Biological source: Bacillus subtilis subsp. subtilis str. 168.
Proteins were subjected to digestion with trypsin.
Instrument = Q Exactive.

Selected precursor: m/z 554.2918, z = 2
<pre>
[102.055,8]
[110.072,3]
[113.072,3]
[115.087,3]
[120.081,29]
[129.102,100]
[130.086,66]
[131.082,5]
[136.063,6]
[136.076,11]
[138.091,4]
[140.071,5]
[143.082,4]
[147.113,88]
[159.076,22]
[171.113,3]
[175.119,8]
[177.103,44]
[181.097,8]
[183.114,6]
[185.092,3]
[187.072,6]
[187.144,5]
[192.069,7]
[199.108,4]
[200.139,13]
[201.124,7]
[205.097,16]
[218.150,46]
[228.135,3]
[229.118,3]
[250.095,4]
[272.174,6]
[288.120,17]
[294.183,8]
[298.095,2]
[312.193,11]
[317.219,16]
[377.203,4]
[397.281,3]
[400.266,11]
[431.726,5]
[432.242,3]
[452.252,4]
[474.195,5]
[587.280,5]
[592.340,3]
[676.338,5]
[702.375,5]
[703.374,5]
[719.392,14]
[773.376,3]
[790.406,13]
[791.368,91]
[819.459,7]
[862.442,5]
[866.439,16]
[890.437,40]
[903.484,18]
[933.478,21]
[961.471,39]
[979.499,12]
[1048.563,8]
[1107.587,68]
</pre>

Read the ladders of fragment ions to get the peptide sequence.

With m/z 554.2918 and charge 2+, the precursor has a neutral mass of 1106.569 Da.

The y series goes from the C-terminus, and its starting value is water plus a proton (19.018):
y1 147.113: +128.095 = K
y2 218.150: +71.037 = A
y3 317.219: +99.069 = V
y4 432.242: +115.023 = D
y6 703.374: +271.132 = tentatively D + R, order unknown
y7 790.406: +87.032 = S
y8 903.484: +113.078 = L/I
The last y ion falls 204.09 short of MH+, which corresponds to tentatively F + G, order unknown

The b ladder begins at 1.007 (a proton) and is read from the N-terminus:
b2 205.097: +204.090 = tentatively F + G, order unknown
b? 676.338: +471.241 = a gap (residues unknown)
b? 791.368: +115.030 = D
b? 890.437: +99.069 = V
b? 961.471: +71.034 = A
The last b ion falls 128.09 short of MH+ minus water, which corresponds to K

Result: <204.090>LS<271.132>DVAK, incomplete where a mass is shown. L stands for leucine or isoleucine, which have the same mass.

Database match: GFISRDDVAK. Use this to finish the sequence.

The gap of 204.090 is GF, calculated 204.090.
The gap of 271.132 is RD, calculated 271.128.
Its calculated mass is 1106.572 Da, and the precursor gives 1106.569.

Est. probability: 99%
Explained peaks: 120.08 = immonium F; 129.10 = y(1)-H2O; 130.09 = y(1)-NH3; 147.11 = y(1); 171.11 = int VA; 177.10 = a(2); 200.14 = y(2)-H2O; 201.12 = y(2)-NH3; 205.10 = b(2); 218.15 = y(2); 317.22 = y(3); 432.24 = y(4); 452.25 = y(8)(2+); 474.20 = int SRDD; 676.34 = b(6); 703.37 = y(6); 773.38 = y(7)-NH3; 790.41 = y(7); 791.37 = b(7); 862.44 = a(8); 890.44 = b(8); 903.48 = y(8); 933.48 = a(9); 961.47 = b(9); 1107.59 = parent